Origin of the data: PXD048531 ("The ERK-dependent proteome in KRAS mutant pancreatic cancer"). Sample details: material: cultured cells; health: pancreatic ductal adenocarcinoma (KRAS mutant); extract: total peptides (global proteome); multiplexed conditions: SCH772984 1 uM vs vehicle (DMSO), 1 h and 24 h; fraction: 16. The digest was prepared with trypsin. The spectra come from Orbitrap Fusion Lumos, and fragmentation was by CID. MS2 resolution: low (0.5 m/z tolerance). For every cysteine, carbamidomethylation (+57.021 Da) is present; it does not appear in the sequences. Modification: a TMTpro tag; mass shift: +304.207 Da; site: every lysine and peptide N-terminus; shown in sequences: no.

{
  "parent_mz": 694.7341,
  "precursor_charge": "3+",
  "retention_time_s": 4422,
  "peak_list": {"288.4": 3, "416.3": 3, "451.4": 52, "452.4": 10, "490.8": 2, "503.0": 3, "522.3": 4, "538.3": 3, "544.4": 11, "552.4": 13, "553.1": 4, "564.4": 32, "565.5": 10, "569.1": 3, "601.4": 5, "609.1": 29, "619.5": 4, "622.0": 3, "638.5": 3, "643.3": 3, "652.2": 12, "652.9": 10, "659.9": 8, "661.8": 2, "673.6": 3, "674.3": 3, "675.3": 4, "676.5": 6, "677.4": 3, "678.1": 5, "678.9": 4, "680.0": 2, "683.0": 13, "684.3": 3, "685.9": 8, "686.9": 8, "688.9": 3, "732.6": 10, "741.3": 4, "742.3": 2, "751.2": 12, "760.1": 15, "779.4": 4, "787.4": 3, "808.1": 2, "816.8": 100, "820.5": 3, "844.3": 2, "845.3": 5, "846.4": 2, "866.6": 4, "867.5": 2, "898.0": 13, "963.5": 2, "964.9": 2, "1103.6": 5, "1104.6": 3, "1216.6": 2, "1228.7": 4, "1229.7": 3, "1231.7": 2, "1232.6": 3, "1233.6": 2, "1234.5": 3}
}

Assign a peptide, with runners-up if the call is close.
{"GCPIGTGGVLSSQIK": "99%"}

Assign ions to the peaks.
- 451.4: y1
- 564.4: y2
- 866.6: y5
- 732.6: y12^2
- 522.3: b2
- 1103.6: b9
- 552.4: b9^2
- 1216.6: b10
- 609.1: b10^2
- 652.2: b11^2
- 760.1: b13^2
- 816.8: b14^2
- 601.4: b3-18
- 452.4: y1 isotope
- 565.5: y2 isotope
- 867.5: y5 isotope
- 1104.6: b9 isotope

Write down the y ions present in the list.
y1, y2, y5 and y12.

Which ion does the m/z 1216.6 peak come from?
m/z 1216.6, ion b10, the first 10 residues (GCPIGTGGVL), charge 1+.

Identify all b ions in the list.
b2, b9, b10, b11, b13 and b14.

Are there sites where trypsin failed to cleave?
No.